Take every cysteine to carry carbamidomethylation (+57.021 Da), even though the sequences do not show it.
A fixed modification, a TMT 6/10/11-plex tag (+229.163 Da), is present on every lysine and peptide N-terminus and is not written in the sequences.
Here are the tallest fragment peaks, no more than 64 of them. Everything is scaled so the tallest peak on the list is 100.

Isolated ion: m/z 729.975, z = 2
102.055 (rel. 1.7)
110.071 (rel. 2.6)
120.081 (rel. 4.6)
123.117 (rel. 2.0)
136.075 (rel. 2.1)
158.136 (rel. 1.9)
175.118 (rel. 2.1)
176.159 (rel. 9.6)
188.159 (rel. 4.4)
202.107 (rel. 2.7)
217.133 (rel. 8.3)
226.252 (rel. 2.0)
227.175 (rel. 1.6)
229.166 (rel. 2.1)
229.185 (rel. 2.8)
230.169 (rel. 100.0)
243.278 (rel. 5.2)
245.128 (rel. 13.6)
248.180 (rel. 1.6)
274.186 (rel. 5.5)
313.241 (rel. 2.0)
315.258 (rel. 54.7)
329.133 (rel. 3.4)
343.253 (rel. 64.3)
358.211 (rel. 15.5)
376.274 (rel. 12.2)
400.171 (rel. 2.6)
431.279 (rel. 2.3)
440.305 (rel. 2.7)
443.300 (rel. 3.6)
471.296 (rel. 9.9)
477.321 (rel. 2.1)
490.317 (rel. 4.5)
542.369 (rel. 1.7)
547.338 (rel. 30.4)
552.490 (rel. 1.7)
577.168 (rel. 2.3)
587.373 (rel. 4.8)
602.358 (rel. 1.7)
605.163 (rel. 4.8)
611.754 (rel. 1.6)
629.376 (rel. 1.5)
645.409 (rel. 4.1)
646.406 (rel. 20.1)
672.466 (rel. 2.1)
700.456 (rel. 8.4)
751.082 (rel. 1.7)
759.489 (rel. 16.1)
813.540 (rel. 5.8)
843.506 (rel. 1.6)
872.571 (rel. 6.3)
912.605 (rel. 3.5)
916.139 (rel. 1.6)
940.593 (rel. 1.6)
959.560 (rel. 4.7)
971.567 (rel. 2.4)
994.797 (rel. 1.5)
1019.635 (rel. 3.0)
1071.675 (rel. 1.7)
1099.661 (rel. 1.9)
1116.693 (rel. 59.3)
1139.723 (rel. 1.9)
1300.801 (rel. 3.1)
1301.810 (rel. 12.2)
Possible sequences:
1) IPFLLVGNK (0.99)
PTMs: only the fixed ones | Chemical formula: C65[13C]8H121N13[15N]2O15 | Theoretical neutral mass: 1457.9376 Da | Matched intensity: 80% | From protein: small monomeric GTPase (NEMVEDRAFT_v1g181274, A7RRV2) | Position in protein: 117-125 | Species: Nematostella vectensis | Measured neutral mass: 1457.935 Da
Identified fragments:
  120.08 imm. F
  217.13 int PF-CO
  227.18 int LL
  230.17 tag ion
  245.13 int PF
  315.26 a1
  343.25 b1
  358.21 int PFL
  376.27 y1
  440.31 b2
  471.30 int PFLL
  490.32 y2
  547.34 y3
  587.37 b3
  629.38 y4-NH3
  646.41 y4
  672.47 a4
  700.46 b4
  759.49 y5
  813.54 b5
  872.57 y6
  912.61 b6
  1019.64 y7
  1099.66 y8-NH3
  1116.69 y8

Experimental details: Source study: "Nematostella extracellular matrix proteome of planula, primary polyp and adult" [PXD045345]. Organism(s): Nematostella vectensis. Experimental condition: material: decellularized mesoglea (extracellular matrix). The proteins had been digested by trypsin. Instrument | Q Exactive.